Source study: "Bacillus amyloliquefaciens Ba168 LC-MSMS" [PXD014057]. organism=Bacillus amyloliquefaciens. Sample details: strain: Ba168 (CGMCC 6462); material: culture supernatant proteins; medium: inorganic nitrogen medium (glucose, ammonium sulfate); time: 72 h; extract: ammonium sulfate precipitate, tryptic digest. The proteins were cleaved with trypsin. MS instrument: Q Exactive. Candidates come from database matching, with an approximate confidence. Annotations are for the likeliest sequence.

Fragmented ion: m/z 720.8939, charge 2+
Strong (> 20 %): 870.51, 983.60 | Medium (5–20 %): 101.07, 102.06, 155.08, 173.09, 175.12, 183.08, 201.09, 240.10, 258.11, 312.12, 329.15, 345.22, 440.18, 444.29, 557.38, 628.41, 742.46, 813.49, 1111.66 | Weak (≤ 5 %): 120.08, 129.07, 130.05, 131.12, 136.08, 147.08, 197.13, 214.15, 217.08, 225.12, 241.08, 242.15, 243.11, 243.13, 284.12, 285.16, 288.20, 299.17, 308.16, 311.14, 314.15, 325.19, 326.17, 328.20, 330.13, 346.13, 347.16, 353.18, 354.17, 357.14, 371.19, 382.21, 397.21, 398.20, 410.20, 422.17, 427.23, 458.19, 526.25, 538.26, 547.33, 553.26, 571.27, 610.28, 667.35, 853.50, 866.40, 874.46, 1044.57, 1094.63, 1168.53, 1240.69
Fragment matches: {"imm Q": 101.07, "a1": 102.06, "int(GA)": 129.07, "a2": 173.09, "y1": 175.12, "b2-H2O": 183.08, "b2": 201.09, "int(QL-CO)": 214.15, "int(EQ-H2O)": 240.10, "int(QL)": 242.15, "int(GAN)": 243.11, "int(EQ)": 258.11, "y2": 288.20, "int(QLG)": 299.17, "int(AEQ-H2O)": 311.14, "b3-H2O": 312.12, "int(GANA)": 314.15, "y3-NH3": 328.20, "int(AEQ)": 329.15, "b3": 330.13, "y3": 345.22, "int(EQL-H2O)": 353.18, "int(EQL)": 371.19, "b4-H2O": 440.18, "y4": 444.29, "b4": 458.19, "b5-H2O": 553.26, "y5": 557.38, "b5": 571.27, "b6-H2O": 610.28, "y6": 628.41, "y7": 742.46, "y8": 813.49, "b9-H2O": 866.40, "y9": 870.51, "y10": 983.60, "y11-NH3": 1094.63, "y11": 1111.66}
Possible identities: {"EAEQLGANAIVGLR": "99%"}
PTMs: none | Molecular formula: C61H105N19O21 | Error: +0.0 ppm | Bond coverage: 12 of 13 | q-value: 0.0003 | Order taken from the database: E1-A2